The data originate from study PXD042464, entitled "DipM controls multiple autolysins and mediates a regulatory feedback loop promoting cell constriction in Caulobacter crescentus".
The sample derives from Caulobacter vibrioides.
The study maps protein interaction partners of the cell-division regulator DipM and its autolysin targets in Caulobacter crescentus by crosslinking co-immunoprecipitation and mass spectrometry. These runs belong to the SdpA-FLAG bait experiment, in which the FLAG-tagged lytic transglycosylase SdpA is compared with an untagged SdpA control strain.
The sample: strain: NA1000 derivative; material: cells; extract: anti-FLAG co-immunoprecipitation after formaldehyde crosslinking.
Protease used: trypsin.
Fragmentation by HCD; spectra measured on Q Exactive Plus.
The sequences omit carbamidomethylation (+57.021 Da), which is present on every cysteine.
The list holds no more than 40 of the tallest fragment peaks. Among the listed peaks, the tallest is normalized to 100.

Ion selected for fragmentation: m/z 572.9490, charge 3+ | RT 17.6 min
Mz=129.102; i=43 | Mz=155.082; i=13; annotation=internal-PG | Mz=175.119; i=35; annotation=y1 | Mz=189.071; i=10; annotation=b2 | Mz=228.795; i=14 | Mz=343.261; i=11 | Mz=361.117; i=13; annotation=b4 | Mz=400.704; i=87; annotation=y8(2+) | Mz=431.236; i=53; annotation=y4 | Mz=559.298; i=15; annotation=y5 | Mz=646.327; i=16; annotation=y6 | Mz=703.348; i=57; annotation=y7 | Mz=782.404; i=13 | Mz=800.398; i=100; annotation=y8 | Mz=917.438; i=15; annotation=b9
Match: MGGDLKSVEPGSQGAQR (99%)
Modified residues: none
Formula: C69H117N23O26S
Calculated monoisotopic mass: 1715.8261 Da
Intensity explained: 84%
Backbone bonds with an ion: 8 of 16
From protein: Fumarylacetoacetate hydrolase family protein (xylX, A0A0H3C4T2)
Species: Caulobacter vibrioides
Observed mass: 1715.825 Da
Order not shown by the fragments: M1-G2, G3-D4, L5-E9, G14-Q16